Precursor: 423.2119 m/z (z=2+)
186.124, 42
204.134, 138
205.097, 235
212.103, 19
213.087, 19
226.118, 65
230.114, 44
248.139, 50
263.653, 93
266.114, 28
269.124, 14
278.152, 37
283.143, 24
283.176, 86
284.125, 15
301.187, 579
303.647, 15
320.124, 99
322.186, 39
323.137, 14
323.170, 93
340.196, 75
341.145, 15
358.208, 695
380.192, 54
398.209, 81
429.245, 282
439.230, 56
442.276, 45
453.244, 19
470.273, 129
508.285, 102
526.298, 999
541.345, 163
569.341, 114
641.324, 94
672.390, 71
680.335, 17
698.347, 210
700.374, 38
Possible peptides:
- FGDPAGPGK | almost certain, 99%
Modified residues: none
Calculated mass: 844.4079 Da
Intensity explained: 78%
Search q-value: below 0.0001
Observed mass: 844.409 Da
What each peak is:
186.124, 42 "y2-H2O"
204.134, 138 "y2"
205.097, 235 "b2"
212.103, 19 "internal GPG"
213.087, 19 "internal DP"
226.118, 65 "internal PAG"
230.114, 44 "unassigned"
248.139, 50 "unassigned"
263.653, 93 "y6++"
266.114, 28 "unassigned"
269.124, 14 "unassigned"
278.152, 37 "unassigned"
283.143, 24 "unassigned"
283.176, 86 "y3-H2O"
284.125, 15 "internal DPA"
301.187, 579 "y3"
303.647, 15 "unassigned"
320.124, 99 "b3"
322.186, 39 "unassigned"
323.137, 14 "unassigned"
323.170, 93 "internal PAGP"
340.196, 75 "y4-H2O"
341.145, 15 "internal GDPA"
358.208, 695 "y4"
380.192, 54 "internal PAGPG"
398.209, 81 "unassigned"
429.245, 282 "y5"
439.230, 56 "unassigned"
442.276, 45 "unassigned"
453.244, 19 "unassigned"
470.273, 129 "unassigned"
508.285, 102 "unassigned"
526.298, 999 "y6"
541.345, 163 "unassigned"
569.341, 114 "unassigned"
641.324, 94 "y7"
672.390, 71 "unassigned"
680.335, 17 "y8-H2O"
698.347, 210 "y8"
700.374, 38 "unassigned"

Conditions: This sample is of Leishmania mexicana MHOM/GT/2001/U1103 origin. The study asks how loss of the axonemal protein CFAP44 changes the protein composition of the Leishmania mexicana flagellar axoneme. Flagellar skeletons were purified from CFAP44 knockout promastigotes and the parental Cas9 T7 line and compared by label-free quantitative proteomics. Recorded for this sample: strain: MHOM/GT/2001/U1103 Cas9 T7; material: flagellar skeletons (axonemes) of promastigotes; genotype: parental (Cas9 T7); extract: detergent- and salt-insoluble flagellar skeleton fraction. Protease used: trypsin. These are HCD spectra acquired on Q Exactive.